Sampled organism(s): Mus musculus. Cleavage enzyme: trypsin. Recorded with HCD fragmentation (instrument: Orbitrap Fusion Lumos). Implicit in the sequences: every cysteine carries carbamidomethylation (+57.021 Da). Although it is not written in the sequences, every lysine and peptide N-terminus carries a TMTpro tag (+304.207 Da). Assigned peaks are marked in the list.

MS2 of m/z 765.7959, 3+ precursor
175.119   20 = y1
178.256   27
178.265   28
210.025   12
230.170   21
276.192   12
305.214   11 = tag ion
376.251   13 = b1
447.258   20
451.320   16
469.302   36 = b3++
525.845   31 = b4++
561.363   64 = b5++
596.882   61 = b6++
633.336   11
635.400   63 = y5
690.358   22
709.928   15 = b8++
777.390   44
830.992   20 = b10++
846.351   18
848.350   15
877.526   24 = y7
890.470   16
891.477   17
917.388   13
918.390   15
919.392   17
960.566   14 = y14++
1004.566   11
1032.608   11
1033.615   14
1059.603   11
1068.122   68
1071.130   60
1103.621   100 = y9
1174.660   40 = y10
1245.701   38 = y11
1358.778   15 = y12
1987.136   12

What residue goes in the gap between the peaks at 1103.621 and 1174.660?
The gap amounts to 71.039; the matching residue is alanine (A) at residue mass 71.037.

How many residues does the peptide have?
A total of 15 residues.

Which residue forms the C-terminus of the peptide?
Arginine, R.

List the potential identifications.
AKEIAAPELEPLHLR
P(correct): 0.99